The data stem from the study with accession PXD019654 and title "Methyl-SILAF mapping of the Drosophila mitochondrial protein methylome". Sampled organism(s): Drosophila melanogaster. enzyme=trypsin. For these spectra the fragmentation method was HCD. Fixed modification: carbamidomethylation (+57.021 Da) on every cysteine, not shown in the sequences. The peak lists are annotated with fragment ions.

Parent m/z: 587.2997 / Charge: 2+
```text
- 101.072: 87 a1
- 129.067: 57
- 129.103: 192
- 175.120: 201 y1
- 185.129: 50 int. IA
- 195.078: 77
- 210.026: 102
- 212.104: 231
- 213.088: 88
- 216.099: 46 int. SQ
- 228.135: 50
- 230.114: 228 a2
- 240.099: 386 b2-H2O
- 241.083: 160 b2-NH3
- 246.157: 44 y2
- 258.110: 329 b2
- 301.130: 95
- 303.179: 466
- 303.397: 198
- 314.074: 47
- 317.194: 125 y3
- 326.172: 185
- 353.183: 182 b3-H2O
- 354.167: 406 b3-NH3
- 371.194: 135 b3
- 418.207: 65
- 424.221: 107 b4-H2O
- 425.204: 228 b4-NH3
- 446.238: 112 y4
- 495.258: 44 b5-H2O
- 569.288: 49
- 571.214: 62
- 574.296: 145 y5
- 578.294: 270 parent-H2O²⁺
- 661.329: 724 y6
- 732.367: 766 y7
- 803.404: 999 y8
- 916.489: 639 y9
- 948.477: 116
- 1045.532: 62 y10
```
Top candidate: QEIAASQEAAR
Confidence: 0.99
Chemical formula: C47H80N16O19; Error: +5.3 ppm; Bond coverage: 10 of 10; From protein: Mitochondrial import inner membrane translocase subunit Tim16 (blp, Q9VF08); Species: Drosophila melanogaster; Order not fixed by the main ion series: none